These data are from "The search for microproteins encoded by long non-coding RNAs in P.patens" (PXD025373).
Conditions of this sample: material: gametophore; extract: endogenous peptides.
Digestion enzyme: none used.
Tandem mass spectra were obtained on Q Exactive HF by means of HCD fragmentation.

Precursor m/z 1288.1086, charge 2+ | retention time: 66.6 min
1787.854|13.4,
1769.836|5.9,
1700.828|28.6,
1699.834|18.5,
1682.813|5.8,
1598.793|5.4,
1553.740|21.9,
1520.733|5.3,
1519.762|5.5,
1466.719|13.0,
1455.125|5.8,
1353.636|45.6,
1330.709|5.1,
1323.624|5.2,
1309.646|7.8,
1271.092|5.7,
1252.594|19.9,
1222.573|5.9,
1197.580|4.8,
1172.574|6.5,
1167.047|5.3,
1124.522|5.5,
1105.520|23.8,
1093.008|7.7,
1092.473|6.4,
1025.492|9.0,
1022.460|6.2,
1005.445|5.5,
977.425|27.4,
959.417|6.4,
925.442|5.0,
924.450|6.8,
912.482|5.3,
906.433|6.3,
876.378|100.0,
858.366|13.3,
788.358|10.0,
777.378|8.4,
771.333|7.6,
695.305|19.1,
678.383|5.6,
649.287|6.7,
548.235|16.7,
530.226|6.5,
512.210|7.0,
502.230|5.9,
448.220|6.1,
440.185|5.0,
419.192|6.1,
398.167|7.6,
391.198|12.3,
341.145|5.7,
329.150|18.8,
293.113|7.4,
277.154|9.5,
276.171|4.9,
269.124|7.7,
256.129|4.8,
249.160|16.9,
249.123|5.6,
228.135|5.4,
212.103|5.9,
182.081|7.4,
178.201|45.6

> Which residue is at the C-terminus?
Tyrosine (Y)

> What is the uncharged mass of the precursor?
With 1.00728 as the proton mass, (m/z − 1.00728) × 2 = 2574.203 Da.

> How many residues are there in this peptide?
Residue count: 22.

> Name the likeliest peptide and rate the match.
YLNGPNESFSITFKTPGTYEFY
Assignment confidence: very strong

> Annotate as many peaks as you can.
| m/z | ion |
|---|---|
| 182.081 | y1 |
| 212.103 | internal PN |
| 228.135 | internal LN |
| 249.123 | internal TF |
| 249.160 | a2 |
| 256.129 | internal TPG |
| 269.124 | internal NGP |
| 276.171 | internal FK |
| 277.154 | b2 |
| 293.113 | internal YE |
| 329.150 | y2 |
| 341.145 | internal PNE |
| 391.198 | b3 |
| 398.167 | internal GPNE |
| 419.192 | internal PGTY |
| 440.185 | y3-H2O |
| 448.220 | b4 |
| 548.235 | internal PGTYE |
| 695.305 | internal PGTYEF |
| 771.333 | b7-NH3 |
| 777.378 | y13^2+ |
| 788.358 | b7 |
| 858.366 | b8-NH3 |
| 876.378 | y7 |
| 959.417 | y8-H2O |
| 977.425 | y8 |
| 1022.460 | b9 |
| 1092.473 | b10-NH3 |
| 1093.008 | y19^2+ |
| 1105.520 | y9 |
| 1197.580 | b21^2+ |
| 1222.573 | b11 |
| 1252.594 | y10 |
| 1323.624 | b12 |
| 1353.636 | y11 |
| 1466.719 | y12 |
| 1553.740 | y13 |
| 1598.793 | b14 |
| 1682.813 | b15-NH3 |
| 1699.834 | b15 |
| 1700.828 | y14 |
| 1769.836 | y15-H2O |
| 1787.854 | y15 |

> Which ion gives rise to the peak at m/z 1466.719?
m/z 1466.719 represents y12, namely the last 12 residues (ITFKTPGTYEFY), charge 1+.